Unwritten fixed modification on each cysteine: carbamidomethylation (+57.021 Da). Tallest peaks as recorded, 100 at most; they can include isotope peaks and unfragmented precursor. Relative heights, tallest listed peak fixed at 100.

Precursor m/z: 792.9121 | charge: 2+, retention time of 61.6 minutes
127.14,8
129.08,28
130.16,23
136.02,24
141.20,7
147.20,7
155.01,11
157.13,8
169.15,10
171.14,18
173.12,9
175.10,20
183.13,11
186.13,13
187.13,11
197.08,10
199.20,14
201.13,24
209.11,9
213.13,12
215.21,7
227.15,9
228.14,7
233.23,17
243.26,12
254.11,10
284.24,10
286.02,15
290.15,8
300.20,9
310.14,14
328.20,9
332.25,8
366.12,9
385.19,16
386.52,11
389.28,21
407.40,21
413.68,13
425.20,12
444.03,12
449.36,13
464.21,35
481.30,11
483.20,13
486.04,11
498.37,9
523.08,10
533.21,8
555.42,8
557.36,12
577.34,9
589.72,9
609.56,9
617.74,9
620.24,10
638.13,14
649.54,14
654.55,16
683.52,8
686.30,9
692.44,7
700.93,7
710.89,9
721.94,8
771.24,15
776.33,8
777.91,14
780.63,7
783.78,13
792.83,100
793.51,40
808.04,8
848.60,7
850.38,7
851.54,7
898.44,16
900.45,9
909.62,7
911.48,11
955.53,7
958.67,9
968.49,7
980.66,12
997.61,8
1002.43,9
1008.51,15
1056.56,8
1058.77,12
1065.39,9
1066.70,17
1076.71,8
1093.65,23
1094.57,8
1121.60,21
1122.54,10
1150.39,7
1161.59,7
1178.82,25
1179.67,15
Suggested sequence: GFRVEFNSALGPYK
Assignment confidence: 99%
Precursor mass error: +0.0 ppm
Matched intensity: 21%
Cleavages seen: 6 of 13
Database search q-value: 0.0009
Taxon: Mycolicibacterium smegmatis
Peak identities:
* 147.20 = y1
* 310.14 = y2
* 407.40 = y3
* 464.21 = y4
* 577.34 = y5
* 850.38 = b7
* 1008.51 = b9
* 1121.60 = b10
* 1178.82 = b11
* 129.08 = y1-H2O
* 389.28 = y3-H2O
* 1161.59 = b11-NH3
* 783.78 = precursor-H2O++
* 136.02 = Y immonium
* 1122.54 = b10 isotope
* 1179.67 = b11 isotope

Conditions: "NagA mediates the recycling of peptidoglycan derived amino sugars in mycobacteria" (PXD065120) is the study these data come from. The sample is from Mycolicibacterium smegmatis. The protease here was trypsin. Acquisition was done on Orbitrap Fusion. Fragments were measured at unit resolution, so match them within 0.5 m/z.